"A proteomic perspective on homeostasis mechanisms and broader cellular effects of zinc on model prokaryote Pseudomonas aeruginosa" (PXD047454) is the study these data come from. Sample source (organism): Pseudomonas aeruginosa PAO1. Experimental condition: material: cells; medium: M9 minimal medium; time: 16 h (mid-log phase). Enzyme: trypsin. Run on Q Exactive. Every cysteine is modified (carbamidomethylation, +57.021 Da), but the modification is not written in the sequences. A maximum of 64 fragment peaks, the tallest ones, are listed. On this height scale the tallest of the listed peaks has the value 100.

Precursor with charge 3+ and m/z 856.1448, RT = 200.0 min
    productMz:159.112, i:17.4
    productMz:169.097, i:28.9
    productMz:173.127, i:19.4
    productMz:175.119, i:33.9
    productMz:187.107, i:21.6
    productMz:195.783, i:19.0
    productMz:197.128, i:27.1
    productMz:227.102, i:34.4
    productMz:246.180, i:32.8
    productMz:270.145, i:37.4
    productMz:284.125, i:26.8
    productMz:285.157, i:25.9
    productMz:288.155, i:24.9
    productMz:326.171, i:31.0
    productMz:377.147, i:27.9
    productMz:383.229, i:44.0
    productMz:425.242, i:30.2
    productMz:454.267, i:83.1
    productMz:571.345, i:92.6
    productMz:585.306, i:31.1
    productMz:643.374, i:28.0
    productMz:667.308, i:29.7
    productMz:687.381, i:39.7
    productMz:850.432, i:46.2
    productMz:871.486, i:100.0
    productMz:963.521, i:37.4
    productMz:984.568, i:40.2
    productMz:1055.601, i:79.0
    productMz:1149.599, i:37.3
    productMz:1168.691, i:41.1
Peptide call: SVTLAMLGPETNLALALTQAPDIVK
How sure: 0.90
Modified residues: none; Chemical formula: C114H196N28O36S; Calculated monoisotopic mass: 2565.4088 Da; Precursor error: +1.5 ppm; Share of listed intensity explained: 66%; Backbone bonds with an ion: 8 of 24; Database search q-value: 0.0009; Organism: Pseudomonas aeruginosa; Stretches of unproven order: S1-V2, L4-A14, T18-A20, P21-I23, V24-K25
Fragment matches:
159.112,a2
169.097,b2-H2O
187.107,b2
227.102,int(PE)
246.180,y2
270.145,b3-H2O
284.125,int(GPE)
288.155,b3
326.171,int(PDI)
383.229,b4-H2O
454.267,b5-H2O
571.345,y5
585.306,b6-H2O
871.486,y8
984.568,y9
1055.601,y10
1168.691,y11